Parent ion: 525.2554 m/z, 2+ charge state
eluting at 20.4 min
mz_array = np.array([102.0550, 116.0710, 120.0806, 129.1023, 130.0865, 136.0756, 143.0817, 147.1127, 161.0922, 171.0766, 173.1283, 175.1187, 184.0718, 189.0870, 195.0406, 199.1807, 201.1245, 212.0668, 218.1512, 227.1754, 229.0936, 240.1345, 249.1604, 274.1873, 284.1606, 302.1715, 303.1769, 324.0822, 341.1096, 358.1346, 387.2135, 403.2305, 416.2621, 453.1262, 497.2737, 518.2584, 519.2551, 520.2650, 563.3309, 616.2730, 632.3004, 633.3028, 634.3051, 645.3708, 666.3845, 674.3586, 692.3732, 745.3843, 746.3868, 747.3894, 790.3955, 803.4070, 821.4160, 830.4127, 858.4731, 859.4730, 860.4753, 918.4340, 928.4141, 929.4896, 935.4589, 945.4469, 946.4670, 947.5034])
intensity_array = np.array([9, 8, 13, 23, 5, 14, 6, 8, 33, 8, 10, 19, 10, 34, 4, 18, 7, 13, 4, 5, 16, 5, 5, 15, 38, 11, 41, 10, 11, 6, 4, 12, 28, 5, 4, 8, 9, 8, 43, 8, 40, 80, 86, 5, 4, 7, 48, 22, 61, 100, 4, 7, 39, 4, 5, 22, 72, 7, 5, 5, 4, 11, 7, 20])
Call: NNEEFLGAR (99%)
Modifications: none; Theoretical neutral mass: 1048.4938 Da; Error: +2.4 ppm; Matched intensity: 26%; Cleavages seen: 7 of 8; Neutral mass: 1048.496 Da
What each peak is: {"692.3732": "y6", "563.3309": "y5", "303.1769": "y3", "821.4160": "y7", "416.2621": "y4", "175.1187": "y1", "229.0936": "b2", "120.0806": "F immonium", "212.0668": "b2-NH3", "341.1096": "b3-NH3", "102.0550": "E immonium", "674.3586": "y6-H2O", "918.4340": "y8-NH3", "803.4070": "y7-H2O", "358.1346": "b3", "935.4589": "y8"}
Likely also present: TSLINDEVR, 2+, precursor 523.78. Ions: b2 189.0870, y2 274.1873, b3 302.1715, y3 403.2305, y4 518.2584, y5 632.3004, y6 745.3843, y7 858.4731

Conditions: The study's record names Cellulophaga lytica and Pseudosulfitobacter pseudonitzschiae. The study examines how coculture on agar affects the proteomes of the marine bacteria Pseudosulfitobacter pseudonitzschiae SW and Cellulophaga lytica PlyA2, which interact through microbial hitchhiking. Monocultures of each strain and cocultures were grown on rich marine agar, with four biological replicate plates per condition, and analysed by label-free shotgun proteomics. Recorded for this sample: material: cells from agar colonies; medium: RMAR agar (1.2% agar). Enzymatic digestion was performed using trypsin. The mass spectrometer used was Orbitrap Exploris 480, with HCD as the fragmentation method.